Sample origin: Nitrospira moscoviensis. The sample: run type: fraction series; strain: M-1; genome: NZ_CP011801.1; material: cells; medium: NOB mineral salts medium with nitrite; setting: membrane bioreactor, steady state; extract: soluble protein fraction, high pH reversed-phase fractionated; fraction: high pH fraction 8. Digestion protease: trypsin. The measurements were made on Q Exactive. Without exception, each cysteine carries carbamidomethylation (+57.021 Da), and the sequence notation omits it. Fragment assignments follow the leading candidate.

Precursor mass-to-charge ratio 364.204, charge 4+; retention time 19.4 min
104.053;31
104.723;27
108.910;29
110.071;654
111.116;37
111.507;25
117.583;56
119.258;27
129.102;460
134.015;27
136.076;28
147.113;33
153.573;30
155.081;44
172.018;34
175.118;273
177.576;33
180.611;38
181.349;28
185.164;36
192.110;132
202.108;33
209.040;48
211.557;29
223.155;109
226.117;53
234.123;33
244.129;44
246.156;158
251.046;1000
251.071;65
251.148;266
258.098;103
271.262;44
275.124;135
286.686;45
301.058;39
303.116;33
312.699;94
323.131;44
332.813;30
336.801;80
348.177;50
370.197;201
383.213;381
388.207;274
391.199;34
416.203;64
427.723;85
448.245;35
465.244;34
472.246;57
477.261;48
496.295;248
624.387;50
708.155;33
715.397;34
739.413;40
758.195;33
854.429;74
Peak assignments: 175.118 (y1), 246.156 (y2), 383.213 (y3), 192.110 (y3++), 496.295 (y4), 624.387 (y5), 312.699 (y5++), 739.413 (y6), 854.429 (y7), 427.723 (y7++), 477.261 (y8++), 251.148 (b2), 388.207 (b3), 715.397 (b6), 370.197 (b3-H2O), 223.155 (a2), 244.129 (internal DK), 275.124 (internal HH), 465.244 (internal HLVD), 110.071 (immonium H)
Proposed peptide: LHHLVDDKIHAR (confidence 99%)
Modifications: none | Chemical formula: C64H104N22O17 | Calculated monoisotopic mass: 1452.7950 Da | Explained intensity: 53% | Species: Nitrospira moscoviensis | Neutral mass: 1452.787 Da | Residues the ladder does not order: L1-H2